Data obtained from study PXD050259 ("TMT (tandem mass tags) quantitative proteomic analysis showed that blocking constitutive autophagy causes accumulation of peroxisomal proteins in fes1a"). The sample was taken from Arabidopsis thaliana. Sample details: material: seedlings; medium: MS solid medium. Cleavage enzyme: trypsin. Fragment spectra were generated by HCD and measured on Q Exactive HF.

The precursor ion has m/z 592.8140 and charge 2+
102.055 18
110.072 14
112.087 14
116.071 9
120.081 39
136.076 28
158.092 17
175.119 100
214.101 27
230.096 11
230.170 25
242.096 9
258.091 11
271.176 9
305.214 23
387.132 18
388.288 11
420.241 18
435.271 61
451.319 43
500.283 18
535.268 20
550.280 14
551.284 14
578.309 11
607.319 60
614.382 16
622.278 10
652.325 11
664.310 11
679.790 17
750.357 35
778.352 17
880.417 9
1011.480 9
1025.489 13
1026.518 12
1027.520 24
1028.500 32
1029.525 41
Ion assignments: R-NH3 immonium (112.087) | F immonium (120.081) | y1-NH3 (158.092) | y1 (175.119) | y2-NH3 (271.176) | cleaved tag (305.214) | y3 (435.271) | b3 (578.309) | y5 (607.319) | b5 (750.357)
Call: [+304.2071]-SADGDFLR - strong
Stretches of unproven order: S1-D3, G4-D5, F6-L7